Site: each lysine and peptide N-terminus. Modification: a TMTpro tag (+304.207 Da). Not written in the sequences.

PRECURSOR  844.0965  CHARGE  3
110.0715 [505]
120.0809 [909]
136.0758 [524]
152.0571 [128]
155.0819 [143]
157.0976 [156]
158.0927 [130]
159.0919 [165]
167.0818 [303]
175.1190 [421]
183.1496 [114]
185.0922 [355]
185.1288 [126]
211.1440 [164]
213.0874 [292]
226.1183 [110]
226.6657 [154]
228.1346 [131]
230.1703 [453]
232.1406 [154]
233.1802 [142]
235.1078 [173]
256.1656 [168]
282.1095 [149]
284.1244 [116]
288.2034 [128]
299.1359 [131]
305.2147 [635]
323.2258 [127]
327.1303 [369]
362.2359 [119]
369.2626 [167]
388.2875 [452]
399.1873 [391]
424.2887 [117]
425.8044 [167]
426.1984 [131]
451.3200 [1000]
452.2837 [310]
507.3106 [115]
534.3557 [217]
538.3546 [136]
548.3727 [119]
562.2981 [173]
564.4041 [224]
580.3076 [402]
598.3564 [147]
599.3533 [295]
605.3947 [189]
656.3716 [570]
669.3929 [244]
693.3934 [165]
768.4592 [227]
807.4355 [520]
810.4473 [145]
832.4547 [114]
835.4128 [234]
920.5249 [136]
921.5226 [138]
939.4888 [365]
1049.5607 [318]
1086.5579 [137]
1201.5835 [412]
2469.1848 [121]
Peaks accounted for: 451.3200 y1 +K, 598.3564 y2 +M(+15.99), 669.3929 y3 +A, 832.4547 y4 +Y, 452.2837 b1 +F, 599.3533 b2 +F, 656.3716 b3 +G, 810.4473 b5 +PG, 939.4888 b6 +E, 1086.5579 b7 +F, 1201.5835 b8 +D, 534.3557 y2-CH4SO, 605.3947 y3-CH4SO, 768.4592 y4-CH4SO, 424.2887 a1, 284.1244 int. PGE, 399.1873 int. DPSV, 120.0809 imm(F), 136.0758 imm(Y), 305.2147 cleaved tag
Assignment: FFGPGEFDPSVDVYAM(+15.99)K [99%]
Monoisotopic mass: 2529.2747 Da; Matched intensity: 43%; Bond coverage: 11 of 16; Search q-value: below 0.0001

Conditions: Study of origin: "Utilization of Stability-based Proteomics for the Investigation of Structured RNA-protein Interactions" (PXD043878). Material from Homo sapiens was analysed. The sample: strain: LNCaP; material: nuclear lysate. Proteolysis: trypsin. The instrument was Orbitrap Exploris 480, and the fragmentation method was HCD.